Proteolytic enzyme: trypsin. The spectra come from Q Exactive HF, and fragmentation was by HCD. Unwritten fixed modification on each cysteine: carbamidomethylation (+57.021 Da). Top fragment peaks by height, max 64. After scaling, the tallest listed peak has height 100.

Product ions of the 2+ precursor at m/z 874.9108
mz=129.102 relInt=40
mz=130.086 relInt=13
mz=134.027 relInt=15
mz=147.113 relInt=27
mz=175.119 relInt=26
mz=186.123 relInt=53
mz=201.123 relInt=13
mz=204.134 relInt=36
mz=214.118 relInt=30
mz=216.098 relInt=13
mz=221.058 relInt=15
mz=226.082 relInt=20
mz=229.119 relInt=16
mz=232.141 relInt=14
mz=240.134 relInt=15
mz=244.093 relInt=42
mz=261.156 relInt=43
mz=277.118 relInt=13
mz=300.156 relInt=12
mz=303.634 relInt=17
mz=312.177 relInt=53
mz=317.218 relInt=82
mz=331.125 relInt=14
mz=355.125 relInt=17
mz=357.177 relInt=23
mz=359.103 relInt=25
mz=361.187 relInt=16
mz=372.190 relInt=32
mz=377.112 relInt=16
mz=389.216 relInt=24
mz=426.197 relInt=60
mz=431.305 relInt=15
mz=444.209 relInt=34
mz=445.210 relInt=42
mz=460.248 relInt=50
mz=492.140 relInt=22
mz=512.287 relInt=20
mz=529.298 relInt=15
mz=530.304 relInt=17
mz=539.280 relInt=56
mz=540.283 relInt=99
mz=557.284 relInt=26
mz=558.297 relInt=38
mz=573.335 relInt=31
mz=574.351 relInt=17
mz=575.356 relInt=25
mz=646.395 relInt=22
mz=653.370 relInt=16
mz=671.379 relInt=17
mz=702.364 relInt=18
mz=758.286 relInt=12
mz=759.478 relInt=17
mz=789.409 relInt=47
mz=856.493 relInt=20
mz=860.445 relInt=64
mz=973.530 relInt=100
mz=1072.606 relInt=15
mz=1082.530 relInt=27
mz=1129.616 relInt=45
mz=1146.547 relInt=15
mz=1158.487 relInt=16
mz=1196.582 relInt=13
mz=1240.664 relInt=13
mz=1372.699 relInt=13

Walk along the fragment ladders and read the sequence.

The precursor ion at m/z 874.9108 carries charge 2+, so its neutral mass is 1747.807 Da.

y ladder (C-terminus first), start = water + proton (19.018):
y1 147.113: +128.095 = K
y2 261.156: +114.043 = N
y3 389.216: +128.060 = Q
y4 460.248: +71.032 = A
y5 573.335: +113.087 = L/I
y7 789.409: +216.074 = a gap consistent with D + T, or E + S
y8 860.445: +71.036 = A
y9 973.530: +113.085 = L/I
y10 1072.606: +99.076 = V
y11 1129.616: +57.010 = G
y13 1372.699: +243.083 = a gap consistent with D + Q, or E + N, or G + W
From: last y ion; to: whole peptide (MH+); difference: 376.12 = a gap (residues unknown)

b series, N-terminal residue first, counted from a proton (1.007):
b? 377.112: +376.105 = a gap (residues unknown)
b? 492.140: +115.028 = D

The complement of y 1129.616 lies 128.07 from b 492.140: Q

Partial sequence: {376.105}DQGVLA{216.074}LAQNK. Read L as L or I.

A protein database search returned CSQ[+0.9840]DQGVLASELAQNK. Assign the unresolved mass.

- C[+57.0215]SQ[+0.9840]: calculated 376.105, observed 376.105
- SE: calculated 216.075, observed 216.074
The peptide's calculated mass is 1747.805 Da.

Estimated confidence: high
Peak assignments: 129.102 [y1-H2O+], 130.086 [y1-NH3+], 147.113 [y1+], 261.156 [y2+], 359.103 [b3-H2O+], 372.190 [y3-NH3+], 377.112 [b3+], 389.216 [y3+], 460.248 [y4+], 492.140 [b4+], 573.335 [y5+], 789.409 [y7+], 860.445 [y8+], 973.530 [y9+], 1072.606 [y10+], 1129.616 [y11+], 1372.699 [y13+]